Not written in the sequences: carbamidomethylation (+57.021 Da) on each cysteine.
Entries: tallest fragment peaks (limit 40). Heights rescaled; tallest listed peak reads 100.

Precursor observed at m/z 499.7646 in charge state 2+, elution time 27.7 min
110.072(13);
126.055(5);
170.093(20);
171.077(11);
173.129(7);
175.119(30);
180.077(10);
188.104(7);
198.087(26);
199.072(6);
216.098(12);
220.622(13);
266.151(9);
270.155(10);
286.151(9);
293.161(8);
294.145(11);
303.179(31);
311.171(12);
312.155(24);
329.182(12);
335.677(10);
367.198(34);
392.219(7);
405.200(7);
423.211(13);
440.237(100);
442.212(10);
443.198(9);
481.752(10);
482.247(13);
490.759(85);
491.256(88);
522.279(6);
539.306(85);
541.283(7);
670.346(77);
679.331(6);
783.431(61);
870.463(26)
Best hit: QSLMVHQR
Conf.: 99%
Mass error: +1.9 ppm
Intensity explained: 83%
Bonds covered: 7 of 7
Taxon: Homo sapiens
Assigned peaks: 175.12: y1; 303.18: y2; 440.24: y3; 539.31: y4; 270.16: y4(2+); 670.35: y5; 335.68: y5(2+); 783.43: y6; 392.22: y6(2+); 870.46: y7; 216.10: b2; 329.18: b3; 286.15: y2-NH3; 423.21: y3-NH3; 522.28: y4-NH3; 198.09: b2-H2O; 199.07: b2-NH3; 311.17: b3-H2O; 312.16: b3-NH3; 442.21: b4-H2O; 443.20: b4-NH3; 541.28: b5-H2O; 679.33: b6-NH3; 188.10: a2; 490.76: parent-H2O(2+); 491.26: parent-NH3(2+); 110.07: imm(H)

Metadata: In terms of species, the sample is from Homo sapiens. Fragmentation mode: HCD.